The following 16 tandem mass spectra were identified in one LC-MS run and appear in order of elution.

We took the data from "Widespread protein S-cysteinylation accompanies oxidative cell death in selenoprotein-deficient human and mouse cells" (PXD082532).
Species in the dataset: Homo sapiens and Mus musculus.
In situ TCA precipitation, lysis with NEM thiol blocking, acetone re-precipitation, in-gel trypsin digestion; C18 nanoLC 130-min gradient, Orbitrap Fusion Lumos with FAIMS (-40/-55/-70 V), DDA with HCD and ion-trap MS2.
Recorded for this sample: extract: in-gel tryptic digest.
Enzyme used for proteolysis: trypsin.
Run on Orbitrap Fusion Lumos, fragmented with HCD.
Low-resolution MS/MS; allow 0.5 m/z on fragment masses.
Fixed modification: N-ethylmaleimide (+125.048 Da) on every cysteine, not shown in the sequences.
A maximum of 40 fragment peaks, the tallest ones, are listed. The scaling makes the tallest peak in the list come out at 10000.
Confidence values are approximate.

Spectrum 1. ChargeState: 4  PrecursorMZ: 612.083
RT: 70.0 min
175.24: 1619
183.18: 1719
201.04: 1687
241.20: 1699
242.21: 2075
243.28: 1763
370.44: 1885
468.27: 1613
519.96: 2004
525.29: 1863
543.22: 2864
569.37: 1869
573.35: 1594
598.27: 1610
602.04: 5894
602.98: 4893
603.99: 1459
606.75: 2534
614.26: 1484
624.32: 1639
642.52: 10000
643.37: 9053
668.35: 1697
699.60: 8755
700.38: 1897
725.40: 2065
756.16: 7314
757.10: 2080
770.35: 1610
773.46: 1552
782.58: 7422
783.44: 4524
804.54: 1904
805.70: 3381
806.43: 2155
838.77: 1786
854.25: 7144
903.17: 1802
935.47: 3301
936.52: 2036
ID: REQEVPPVIITETPLREPADR
Match confidence: 0.90
Modifications: none
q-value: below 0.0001
Protein: Actin-like protein 8 (ACTL8, Q9H568)
Ion assignments: b5 or y11++ at 642.52; y12++ at 699.60; y13++ at 756.16; y15++ at 854.25; y16+++ at 602.04; y14++ at 805.70; b8 at 935.47; b4 at 543.22; y6-H2O at 725.40; b8 M+1 at 936.52; b6++ at 370.44; b4-H2O or b9++ at 525.29; b5-H2O at 624.32; y1 at 175.24; b8++ at 468.27

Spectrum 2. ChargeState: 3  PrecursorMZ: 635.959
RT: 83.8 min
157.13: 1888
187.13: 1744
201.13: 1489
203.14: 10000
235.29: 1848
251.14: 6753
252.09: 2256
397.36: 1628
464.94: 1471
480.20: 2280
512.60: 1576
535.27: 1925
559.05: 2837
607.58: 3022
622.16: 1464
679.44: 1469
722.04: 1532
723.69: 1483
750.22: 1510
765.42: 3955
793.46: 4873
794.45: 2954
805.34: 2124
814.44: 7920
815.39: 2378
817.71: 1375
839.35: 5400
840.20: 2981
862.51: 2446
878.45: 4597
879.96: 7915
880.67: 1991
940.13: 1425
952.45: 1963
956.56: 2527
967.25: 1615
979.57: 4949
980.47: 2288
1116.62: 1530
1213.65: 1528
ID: FMADCPHTIGVEFGTR
Match confidence: 0.99
Modifications: only the fixed ones
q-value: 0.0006
Ion assignments: y14++ at 814.44; y15++ at 879.96; a2 at 251.14; y9 at 979.57; y8 at 878.45; y7 at 765.42; y11++ at 607.58; y10++ at 559.05; y9 M+1 at 980.47; y4 at 480.20; y14-H2O++ at 805.34; y1-H2O at 157.13; y10 at 1116.62; y11 at 1213.65

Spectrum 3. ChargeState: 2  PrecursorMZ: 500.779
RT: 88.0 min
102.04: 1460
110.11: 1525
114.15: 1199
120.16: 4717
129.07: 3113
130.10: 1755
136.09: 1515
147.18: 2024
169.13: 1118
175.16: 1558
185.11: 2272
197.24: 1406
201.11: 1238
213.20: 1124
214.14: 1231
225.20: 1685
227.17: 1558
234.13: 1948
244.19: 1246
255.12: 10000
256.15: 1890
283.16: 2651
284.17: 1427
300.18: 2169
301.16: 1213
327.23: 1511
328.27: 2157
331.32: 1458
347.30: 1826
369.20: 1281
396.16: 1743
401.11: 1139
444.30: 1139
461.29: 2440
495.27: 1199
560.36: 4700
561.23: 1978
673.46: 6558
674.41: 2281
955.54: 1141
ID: CVLVNLSK
Match confidence: 0.99
Modifications: only the fixed ones
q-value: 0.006
Ion assignments: y6 at 673.46; y5 at 560.36; y1-H2O at 129.07; y4 at 461.29; y6 M+1 at 674.41; a2 at 300.18; b2 at 328.27; y1 at 147.18; y5 M+1 at 561.23; y2 at 234.13; y3 at 347.30; a1 at 201.11; y4-NH3 at 444.30

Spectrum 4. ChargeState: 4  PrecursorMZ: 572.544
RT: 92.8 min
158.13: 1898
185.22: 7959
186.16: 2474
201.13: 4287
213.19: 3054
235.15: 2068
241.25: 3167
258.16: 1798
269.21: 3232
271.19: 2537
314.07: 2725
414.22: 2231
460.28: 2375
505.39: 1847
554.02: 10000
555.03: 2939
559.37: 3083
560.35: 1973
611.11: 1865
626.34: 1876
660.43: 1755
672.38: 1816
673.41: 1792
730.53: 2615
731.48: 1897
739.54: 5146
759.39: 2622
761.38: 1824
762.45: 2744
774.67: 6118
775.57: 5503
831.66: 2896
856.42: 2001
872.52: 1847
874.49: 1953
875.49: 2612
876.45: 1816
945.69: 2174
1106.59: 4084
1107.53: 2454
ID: LVNACLAEELPHIHAFEQK
Match confidence: 0.90
Modifications: only the fixed ones
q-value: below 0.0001
Protein: BolA-like protein 2 (BOLA2, Q9H3K6)
Ion assignments: y9++ at 554.02; a2 at 185.22; y13++ at 774.67; y12++ or b6 at 739.54; y9 at 1106.59; b2 at 213.19; y14++ at 831.66; y6 at 759.39; y12-H2O++ at 730.53; y9 M+1 at 1107.53; y15++ at 945.69; b5 at 626.34; y8++ at 505.39; y7 at 872.52; y2-NH3 at 258.16

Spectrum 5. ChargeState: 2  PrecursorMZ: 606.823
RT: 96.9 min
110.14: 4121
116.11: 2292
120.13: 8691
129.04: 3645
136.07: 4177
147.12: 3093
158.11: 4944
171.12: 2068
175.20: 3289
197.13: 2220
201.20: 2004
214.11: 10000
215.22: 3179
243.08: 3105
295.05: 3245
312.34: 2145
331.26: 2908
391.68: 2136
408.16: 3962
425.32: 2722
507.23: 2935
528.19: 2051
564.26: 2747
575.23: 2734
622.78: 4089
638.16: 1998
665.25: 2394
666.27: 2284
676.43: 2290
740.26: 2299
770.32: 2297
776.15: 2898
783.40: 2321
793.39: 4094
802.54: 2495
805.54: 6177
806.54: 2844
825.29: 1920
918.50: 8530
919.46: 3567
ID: FM(ox)LETMLALK
Match confidence: 0.99
Modifications: oxidation on M2
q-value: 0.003
Ion assignments: y8 at 918.50; y7 at 805.54; b3 at 408.16; y1-H2O at 129.04; y8 M+1 at 919.46; b2 at 295.05; y1 at 147.12; y3 at 331.26; y7 M+1 at 806.54; y5 at 575.23; y6 at 676.43; b5 at 638.16

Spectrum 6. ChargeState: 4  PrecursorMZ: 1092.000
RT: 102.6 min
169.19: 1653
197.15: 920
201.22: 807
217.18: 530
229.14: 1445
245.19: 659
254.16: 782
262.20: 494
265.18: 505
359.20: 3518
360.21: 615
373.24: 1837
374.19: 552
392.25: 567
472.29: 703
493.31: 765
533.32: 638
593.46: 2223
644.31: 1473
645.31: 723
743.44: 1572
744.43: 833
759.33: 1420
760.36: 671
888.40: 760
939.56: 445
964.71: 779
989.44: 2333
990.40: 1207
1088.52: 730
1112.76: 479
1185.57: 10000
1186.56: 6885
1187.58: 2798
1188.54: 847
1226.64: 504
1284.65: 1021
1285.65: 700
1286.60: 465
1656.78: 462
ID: VEYTPYEEGLHSVDVTYDGSPVPSSPFQVPVTEGCDPSR
Match confidence: 0.90
Modifications: only the fixed ones
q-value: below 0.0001
Protein: Filamin-A (FLNA, P21333)
Ion assignments: y10 at 1185.57; y10 M+1 at 1186.56; y3 at 359.20; y8 at 989.44; y10++ at 593.46; b2 at 229.14; y6 at 759.33; y8 M+1 at 990.40; y11 at 1284.65; a2 at 201.22; y17++ at 964.71; b4 at 493.31; y7 at 888.40; y9 at 1088.52; y11 M+1 at 1285.65; y6 M+1 at 760.36; y2-NH3 at 245.19; y3 M+1 at 360.21; b3 at 392.25; y2 at 262.20; y14 at 1656.78

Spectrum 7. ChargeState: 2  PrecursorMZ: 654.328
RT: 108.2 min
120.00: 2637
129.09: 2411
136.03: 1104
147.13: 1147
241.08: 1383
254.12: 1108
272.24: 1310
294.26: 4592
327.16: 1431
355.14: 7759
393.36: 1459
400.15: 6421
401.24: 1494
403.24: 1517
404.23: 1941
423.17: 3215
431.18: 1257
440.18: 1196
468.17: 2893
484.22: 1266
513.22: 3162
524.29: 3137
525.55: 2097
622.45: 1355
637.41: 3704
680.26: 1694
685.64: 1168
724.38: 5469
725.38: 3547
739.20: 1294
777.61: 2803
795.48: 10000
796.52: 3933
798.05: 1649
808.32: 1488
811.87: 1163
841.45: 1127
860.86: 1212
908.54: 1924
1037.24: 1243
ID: CGNIASIMVFK
Match confidence: 0.99
Modifications: only the fixed ones
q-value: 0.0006
Ion assignments: y7 at 795.48; b3 at 400.15; y6 at 724.38; y2 at 294.26; y7 M+1 at 796.52; y5 at 637.41; b4 at 513.22; y4 at 524.29; immonium F at 120.00; y1-H2O at 129.09; y8 at 908.54; b3 M+1 at 401.24; y3 at 393.36; y1 at 147.13

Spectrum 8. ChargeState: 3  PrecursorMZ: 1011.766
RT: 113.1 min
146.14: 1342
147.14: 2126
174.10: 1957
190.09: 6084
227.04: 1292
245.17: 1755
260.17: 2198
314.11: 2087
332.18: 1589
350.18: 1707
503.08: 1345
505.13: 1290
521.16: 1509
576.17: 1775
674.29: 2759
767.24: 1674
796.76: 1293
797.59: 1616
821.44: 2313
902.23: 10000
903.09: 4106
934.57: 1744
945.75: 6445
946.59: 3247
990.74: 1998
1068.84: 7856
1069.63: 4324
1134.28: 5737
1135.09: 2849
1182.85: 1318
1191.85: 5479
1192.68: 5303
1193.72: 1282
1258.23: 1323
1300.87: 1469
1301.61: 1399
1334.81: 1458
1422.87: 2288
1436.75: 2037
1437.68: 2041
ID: (ac)-M(ox)EDSMDMDMSPLRPQNYLFGCELK
Match confidence: 0.90
Alternatives: (ac)-MEDSM(ox)DMDMSPLRPQNYLFGCELK (0.05)
Modifications: acetylation on the N-terminus and oxidation on M1
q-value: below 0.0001
Ion assignments under the best match: y14++ at 902.23; y17++ at 1068.84; y15++ at 945.75; b1 at 190.09; y18++ at 1134.28; y19++ at 1191.85; y5 at 674.29; y6 at 821.44; y23++ at 1422.87; y2 at 260.17; y1 at 147.14; y11 M+1 at 1437.68; y11 at 1436.75; y7 at 934.57; b6 at 767.24; b4 at 521.16; y21++ at 1300.87; b4-H2O at 503.08; y12++ at 796.76

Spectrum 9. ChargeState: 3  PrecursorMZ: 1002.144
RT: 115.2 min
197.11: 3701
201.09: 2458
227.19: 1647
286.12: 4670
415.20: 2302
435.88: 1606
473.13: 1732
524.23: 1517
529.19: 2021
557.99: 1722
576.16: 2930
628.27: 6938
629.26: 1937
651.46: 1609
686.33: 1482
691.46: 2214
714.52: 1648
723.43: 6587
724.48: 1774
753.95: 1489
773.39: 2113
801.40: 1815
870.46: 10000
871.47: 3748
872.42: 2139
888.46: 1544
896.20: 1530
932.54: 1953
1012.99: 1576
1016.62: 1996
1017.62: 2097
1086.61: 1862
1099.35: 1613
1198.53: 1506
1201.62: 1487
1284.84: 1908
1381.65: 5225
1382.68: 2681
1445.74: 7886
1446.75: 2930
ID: (ac)-TAAENVCYTLINVPM(ox)DSEPPSEISLK
Match confidence: 0.90
Modifications: acetylation on the N-terminus and oxidation on M15
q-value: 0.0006
Ion assignments: y8 at 870.46; y13 at 1445.74; b6 at 628.27; y13++ at 723.43; b3 at 286.12; y8 M+1 at 871.47; b2-H2O at 197.11; y13 M+1 at 1446.75; b4 at 415.20; y7 at 773.39; b5 at 529.19; b6 M+1 at 629.26; y10 at 1086.61; y13-H2O++ at 714.52; y8++ at 435.88; y11 at 1201.62

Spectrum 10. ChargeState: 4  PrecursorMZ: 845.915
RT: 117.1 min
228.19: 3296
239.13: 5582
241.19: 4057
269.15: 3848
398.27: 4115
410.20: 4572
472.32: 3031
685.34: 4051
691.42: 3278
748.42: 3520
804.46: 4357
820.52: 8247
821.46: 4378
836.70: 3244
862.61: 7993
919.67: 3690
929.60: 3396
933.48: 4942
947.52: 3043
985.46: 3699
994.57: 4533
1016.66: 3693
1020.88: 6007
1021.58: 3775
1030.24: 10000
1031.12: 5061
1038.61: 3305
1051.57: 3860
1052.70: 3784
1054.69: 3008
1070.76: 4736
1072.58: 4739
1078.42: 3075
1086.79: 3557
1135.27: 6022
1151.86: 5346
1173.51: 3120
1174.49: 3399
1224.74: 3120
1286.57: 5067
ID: THYGLLFDEFQGLSHLEALEM(ox)LSQESEIK
Match confidence: 0.90
Modifications: oxidation on M21
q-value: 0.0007
Protein: Protein FAM114A2 (FAM114A2, Q9NRY5)
Ion assignments: b18++ at 1030.24; y7 at 820.52; b2 at 239.13; y8 at 933.48; b17++ at 994.57; y7 M+1 at 821.46; b6 at 685.34; b19++ at 1086.79; b21++ at 1224.74; b8 at 947.52

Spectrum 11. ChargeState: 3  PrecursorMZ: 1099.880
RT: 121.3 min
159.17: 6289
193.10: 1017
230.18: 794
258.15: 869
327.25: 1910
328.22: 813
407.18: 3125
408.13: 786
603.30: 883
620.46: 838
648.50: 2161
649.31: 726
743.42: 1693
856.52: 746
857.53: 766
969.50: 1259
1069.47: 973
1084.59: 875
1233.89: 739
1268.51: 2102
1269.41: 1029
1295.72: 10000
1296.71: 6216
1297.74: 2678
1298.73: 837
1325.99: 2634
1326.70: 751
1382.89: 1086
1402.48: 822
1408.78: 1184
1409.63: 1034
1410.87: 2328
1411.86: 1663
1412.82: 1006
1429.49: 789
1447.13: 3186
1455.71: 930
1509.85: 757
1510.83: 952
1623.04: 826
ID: GYWAGLDASAQTTSHELTIPNDLIGCIIGR
Match confidence: 0.90
Modifications: only the fixed ones
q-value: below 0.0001
Ion assignments: y11 at 1295.72; immonium W at 159.17; y11 M+1 at 1296.71; b3 at 407.18; y24++ at 1325.99; y26++ at 1410.87; y11++ or b6 at 648.50; y23++ at 1268.51; y3-H2O at 327.25; y6 at 743.42; y8 at 969.50; y12 at 1408.78; a2 at 193.10; y9 at 1084.59; y14 at 1623.04; b3 M+1 at 408.13; y13 at 1509.85; y7 at 856.52

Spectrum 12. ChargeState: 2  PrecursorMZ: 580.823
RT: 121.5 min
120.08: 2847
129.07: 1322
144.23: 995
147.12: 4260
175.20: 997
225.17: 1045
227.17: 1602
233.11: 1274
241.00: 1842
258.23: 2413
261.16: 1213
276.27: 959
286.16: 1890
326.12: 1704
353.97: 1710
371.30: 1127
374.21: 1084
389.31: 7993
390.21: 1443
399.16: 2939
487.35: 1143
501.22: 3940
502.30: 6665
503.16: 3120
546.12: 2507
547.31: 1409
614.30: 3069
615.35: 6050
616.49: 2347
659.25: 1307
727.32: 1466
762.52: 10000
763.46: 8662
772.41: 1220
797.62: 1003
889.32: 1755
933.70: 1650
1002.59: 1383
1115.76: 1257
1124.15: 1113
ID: CGIFLILEK
Match confidence: 0.99
Modifications: only the fixed ones
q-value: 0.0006
Ion assignments: y6 at 762.52; y3 at 389.31; y4 at 502.30; y5 at 615.35; y1 at 147.12; b3 at 399.16; immonium F at 120.08; b4 at 546.12; a2 or y2-H2O at 258.23; y5 M+1 at 616.49; b2 at 286.16; y3 M+1 at 390.21; y1-H2O at 129.07; b5 at 659.25; b6 at 772.41; a3 or y3-H2O at 371.30; y2 at 276.27

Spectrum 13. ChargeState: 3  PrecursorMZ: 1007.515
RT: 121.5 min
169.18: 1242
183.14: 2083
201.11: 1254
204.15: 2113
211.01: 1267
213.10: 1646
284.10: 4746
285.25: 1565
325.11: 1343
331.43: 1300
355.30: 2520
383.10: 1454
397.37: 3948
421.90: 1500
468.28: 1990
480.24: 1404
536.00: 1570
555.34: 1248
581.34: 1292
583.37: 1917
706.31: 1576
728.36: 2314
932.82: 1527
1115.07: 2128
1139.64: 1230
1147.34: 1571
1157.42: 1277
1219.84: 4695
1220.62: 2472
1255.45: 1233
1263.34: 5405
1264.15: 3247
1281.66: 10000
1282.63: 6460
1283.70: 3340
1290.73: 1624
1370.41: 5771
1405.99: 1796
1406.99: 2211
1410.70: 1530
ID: LPADVSPINYSLCLKPDLLDFTFEGK
Match confidence: 0.90
Modifications: only the fixed ones
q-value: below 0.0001
Protein: Puromycin-sensitive aminopeptidase (NPEPPS, P55786)
Ion assignments: y11 at 1281.66; y11 M+1 at 1282.63; y23++ at 1370.41; y21++ at 1263.34; y20++ at 1219.84; b4 or b8++ at 397.37; y6 at 728.36; y2 at 204.15; a2 at 183.14; a5 at 468.28; b6 at 583.37; y24++ at 1405.99; b20++ at 1147.34; y15++ at 932.82; y4 at 480.24; y5 at 581.34; a6 at 555.34; b11-H2O at 1139.64

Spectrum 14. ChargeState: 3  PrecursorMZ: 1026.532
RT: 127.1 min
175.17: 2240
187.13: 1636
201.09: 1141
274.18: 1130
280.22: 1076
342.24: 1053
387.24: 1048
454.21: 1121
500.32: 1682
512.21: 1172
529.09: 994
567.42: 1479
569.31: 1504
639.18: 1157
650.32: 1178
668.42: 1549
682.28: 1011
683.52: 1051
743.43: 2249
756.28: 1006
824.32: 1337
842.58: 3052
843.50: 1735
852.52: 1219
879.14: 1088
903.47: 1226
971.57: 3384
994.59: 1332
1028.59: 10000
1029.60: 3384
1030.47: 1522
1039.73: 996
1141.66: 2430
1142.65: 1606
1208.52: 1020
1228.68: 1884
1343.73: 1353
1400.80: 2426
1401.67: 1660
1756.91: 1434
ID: DVPSLGVLQEGLLCQGDSLGEVQDLLVR
Match confidence: 0.99
Modifications: only the fixed ones
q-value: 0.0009
Protein: Bromodomain adjacent to zinc finger domain protein 2A (BAZ2A, Q9UIF9)
Ion assignments: y9 at 1028.59; y8 at 971.57; y9 M+1 at 1029.60; y7 at 842.58; y10 at 1141.66; y13 at 1400.80; y6 at 743.43; y1 at 175.17; y11 at 1228.68; y7 M+1 at 843.50; y4 at 500.32; y13 M+1 at 1401.67; a2 at 187.13; y10 M+1 at 1142.65; b7 at 668.42; b6 at 569.31; y15 at 1756.91; y12 at 1343.73; b7-H2O at 650.32; b5 at 512.21; y2 at 274.18; y15++ at 879.14; y3 at 387.24

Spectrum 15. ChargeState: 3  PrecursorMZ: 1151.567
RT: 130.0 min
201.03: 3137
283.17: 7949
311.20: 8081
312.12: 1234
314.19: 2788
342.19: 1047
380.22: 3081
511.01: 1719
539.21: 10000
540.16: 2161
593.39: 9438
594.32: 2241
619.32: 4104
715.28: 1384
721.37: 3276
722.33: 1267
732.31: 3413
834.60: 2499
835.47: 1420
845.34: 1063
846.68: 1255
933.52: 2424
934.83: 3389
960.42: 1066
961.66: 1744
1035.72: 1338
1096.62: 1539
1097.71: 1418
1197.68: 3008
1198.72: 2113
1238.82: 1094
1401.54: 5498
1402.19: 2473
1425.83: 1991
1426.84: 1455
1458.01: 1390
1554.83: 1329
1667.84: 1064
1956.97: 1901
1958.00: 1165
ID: FYCLPDNYEIIDSSLEDITYVLKPTFTK
Match confidence: 0.99
Modifications: only the fixed ones
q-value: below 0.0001
Ion assignments: b3 at 539.21; y5 at 593.39; b2 at 311.20; a2 at 283.17; y24++ at 1401.54; y24+++ at 934.83; y6 at 721.37; y10 at 1197.68; y7 or y14++ at 834.60; y8 at 933.52; y5 M+1 at 594.32; b3 M+1 at 540.16; y10 M+1 at 1198.72; y12 at 1425.83; y17 at 1956.97; a3 at 511.01; y9 at 1096.62; y12 M+1 at 1426.84; y25++ at 1458.01; y18++ at 1035.72; y13 at 1554.83; y6 M+1 at 722.33; y17 M+1 at 1958.00; b7-H2O at 960.42; y14 at 1667.84

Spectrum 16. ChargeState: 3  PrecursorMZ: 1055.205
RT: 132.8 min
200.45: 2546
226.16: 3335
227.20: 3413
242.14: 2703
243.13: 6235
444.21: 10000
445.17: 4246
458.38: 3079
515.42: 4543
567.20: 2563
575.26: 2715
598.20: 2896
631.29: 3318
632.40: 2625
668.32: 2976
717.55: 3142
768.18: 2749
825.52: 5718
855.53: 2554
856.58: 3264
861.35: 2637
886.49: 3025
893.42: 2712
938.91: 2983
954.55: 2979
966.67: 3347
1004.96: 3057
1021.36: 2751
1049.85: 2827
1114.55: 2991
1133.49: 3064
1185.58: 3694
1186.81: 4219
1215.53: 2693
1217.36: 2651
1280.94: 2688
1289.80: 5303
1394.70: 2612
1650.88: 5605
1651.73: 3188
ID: M(ox)ALDALLQEIALSEPQLCEVLQVAGPDR
Match confidence: 0.90
Modifications: oxidation on M1
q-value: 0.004
Protein: Zinc finger CCCH-type antiviral protein 1 (ZC3HAV1, Q7Z2W4)
Ion assignments: y4 at 444.21; y14++ at 825.52; y5 at 515.42; b11 at 1185.58; b6 at 631.29; b10 at 1114.55; y9 at 954.55; b16-H2O++ at 861.35; y8 at 855.53